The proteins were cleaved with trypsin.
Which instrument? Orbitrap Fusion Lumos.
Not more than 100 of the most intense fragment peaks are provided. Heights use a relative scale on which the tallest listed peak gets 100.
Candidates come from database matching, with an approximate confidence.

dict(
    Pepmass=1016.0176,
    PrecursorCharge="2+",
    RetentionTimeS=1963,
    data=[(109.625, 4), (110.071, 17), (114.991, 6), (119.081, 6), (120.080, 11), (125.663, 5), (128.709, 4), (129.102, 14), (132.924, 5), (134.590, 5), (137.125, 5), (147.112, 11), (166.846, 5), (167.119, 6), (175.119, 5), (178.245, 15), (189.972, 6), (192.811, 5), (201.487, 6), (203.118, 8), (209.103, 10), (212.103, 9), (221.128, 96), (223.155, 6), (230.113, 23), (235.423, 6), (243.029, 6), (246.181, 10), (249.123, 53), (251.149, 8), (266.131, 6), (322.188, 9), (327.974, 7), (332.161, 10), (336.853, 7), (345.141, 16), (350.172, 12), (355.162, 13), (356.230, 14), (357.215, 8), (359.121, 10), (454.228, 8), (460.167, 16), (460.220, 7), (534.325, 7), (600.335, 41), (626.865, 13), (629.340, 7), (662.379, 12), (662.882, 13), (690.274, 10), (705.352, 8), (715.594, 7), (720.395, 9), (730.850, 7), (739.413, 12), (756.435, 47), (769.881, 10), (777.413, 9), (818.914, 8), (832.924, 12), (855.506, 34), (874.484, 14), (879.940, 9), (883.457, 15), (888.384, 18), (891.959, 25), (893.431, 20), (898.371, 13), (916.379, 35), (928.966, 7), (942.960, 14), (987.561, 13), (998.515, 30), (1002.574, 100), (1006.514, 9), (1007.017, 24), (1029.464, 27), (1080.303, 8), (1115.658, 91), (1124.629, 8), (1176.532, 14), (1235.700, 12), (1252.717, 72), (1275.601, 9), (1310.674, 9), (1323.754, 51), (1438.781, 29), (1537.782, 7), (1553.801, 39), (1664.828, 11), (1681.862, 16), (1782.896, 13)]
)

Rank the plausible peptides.
TFTQDDAHLFVRPEQVK
Posterior probability: 0.99

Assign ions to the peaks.
Imm-H at 110.071 | Imm-F at 120.080 | y1-18 at 129.102 | y1 at 147.112 | internal-AH at 209.103 | internal-TQ-18 at 212.103 | a2 at 221.128 | internal-HL-28 at 223.155 | internal-TQ at 230.113 | y2 at 246.181 | b2 at 249.123 | internal-HL at 251.149 | internal-AHL at 322.188 | b3-18 at 332.161 | internal-TQD at 345.141 | b3 at 350.172 | internal-PEQ at 355.162 | y3-18 at 356.230 | y3-17 at 357.215 | internal-QDD at 359.121 | internal-PEQV at 454.228 | internal-TQDD at 460.167 | b4-18 at 460.220 | y5 at 600.335 | y10^2+ at 626.865 | y11^2+ at 662.379 | y11^2+ 13C at 662.882 | b6-18 at 690.274 | y6-17 at 739.413 | y6 at 756.435 | y13^2+ at 777.413 | y14-17^2+ at 832.924 | y7 at 855.506 | a8 at 888.384 | y15^2+ at 891.959 | b15^2+ at 893.431 | b8-18 at 898.371 | b8 at 916.379 | b16^2+ at 942.960 | y8 at 1002.574 | p-18^2+ at 1007.017 | b9 at 1029.464 | y9 at 1115.658 | b10 at 1176.532 | y10-17 at 1235.700 | y10 at 1252.717 | b11 at 1275.601 | y11 at 1323.754 | y12 at 1438.781 | y13 at 1553.801 | y14-17 at 1664.828 | y14 at 1681.862

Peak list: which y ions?
y1, y2, y5, y6, y7, y8, y9, y10, y11, y12, y13, y14 and y15.

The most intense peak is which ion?
Ion y8 is the peak at m/z 1002.574: the last 8 residues (FVRPEQVK), charge 1+.

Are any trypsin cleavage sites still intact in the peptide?
No missed cleavages.